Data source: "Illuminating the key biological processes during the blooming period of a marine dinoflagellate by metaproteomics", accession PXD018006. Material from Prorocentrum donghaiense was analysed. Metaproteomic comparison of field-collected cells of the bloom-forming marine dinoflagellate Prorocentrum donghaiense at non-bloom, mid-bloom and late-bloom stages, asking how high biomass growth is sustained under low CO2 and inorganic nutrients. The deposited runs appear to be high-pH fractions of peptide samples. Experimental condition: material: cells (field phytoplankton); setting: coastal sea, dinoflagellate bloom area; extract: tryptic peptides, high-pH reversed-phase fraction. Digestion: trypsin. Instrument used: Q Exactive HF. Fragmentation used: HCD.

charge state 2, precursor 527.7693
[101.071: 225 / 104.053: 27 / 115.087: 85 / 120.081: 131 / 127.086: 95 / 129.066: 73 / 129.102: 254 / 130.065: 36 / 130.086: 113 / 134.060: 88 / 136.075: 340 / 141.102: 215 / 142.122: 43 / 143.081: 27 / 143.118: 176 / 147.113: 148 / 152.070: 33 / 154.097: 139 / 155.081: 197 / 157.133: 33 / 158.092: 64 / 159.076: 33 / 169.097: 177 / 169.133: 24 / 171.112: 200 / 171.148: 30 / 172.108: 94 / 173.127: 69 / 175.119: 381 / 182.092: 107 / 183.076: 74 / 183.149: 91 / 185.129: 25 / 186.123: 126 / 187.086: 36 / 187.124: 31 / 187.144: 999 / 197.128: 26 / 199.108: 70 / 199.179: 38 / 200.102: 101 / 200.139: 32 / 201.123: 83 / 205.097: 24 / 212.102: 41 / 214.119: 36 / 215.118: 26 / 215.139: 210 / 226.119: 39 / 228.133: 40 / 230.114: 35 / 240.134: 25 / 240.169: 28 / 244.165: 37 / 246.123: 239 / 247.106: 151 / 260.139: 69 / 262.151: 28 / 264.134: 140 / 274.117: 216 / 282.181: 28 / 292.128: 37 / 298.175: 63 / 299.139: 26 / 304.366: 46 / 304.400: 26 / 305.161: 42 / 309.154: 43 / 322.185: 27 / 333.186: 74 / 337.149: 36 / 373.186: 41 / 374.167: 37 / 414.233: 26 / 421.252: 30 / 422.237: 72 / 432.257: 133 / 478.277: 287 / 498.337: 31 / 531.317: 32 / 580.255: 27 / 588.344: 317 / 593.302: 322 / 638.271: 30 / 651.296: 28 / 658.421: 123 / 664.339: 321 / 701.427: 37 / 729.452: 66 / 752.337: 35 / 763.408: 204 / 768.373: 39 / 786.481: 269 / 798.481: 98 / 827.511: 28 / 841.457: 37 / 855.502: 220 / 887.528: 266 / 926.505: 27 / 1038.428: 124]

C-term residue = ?
Arginine, R.

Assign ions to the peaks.
y1 +R at 175.119 | y2 +F at 322.185 | y3 +V at 421.252 | y4 +G at 478.277 | y5 +D at 593.302 | y6 +A at 664.339 | y7 +V at 763.408 | b2 +QY at 292.128 | y1-17 at 158.092 | y2-17 at 305.161 | b2-18 at 274.117 | b3-18 at 373.186 | b3-17 at 374.167 | a1 at 101.071 | a2 at 264.134 | Imm-F at 120.081 | Imm-Y at 136.075

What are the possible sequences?
QYVADGVFR, 99%

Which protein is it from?
DUF1015 domain-containing protein (PCOR1329_LOCUS28340, A0ABN9SCJ4, Prorocentrum cordatum), residues 132 to 140 (other genes whose proteins hold it: 4).

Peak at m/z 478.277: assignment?
Assignment for m/z 478.277: y4, i.e. the last 4 residues (GVFR), charge 1+.